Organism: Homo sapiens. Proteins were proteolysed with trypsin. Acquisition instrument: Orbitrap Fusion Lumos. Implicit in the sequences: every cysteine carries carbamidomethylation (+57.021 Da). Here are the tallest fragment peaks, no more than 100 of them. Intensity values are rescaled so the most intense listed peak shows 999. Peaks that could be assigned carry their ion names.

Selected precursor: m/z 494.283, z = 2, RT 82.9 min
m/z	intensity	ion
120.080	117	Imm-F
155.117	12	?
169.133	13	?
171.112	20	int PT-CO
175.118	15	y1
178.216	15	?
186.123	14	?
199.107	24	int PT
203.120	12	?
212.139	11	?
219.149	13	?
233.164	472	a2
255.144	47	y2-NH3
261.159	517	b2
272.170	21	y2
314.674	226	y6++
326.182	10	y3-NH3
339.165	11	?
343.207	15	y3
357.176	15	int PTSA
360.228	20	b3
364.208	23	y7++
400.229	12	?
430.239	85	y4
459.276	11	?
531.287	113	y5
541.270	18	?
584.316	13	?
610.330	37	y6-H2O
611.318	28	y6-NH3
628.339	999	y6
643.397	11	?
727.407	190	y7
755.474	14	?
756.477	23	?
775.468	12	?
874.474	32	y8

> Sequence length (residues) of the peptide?
It contains 9 residues.

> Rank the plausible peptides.
* LFVPTSAPR (99%)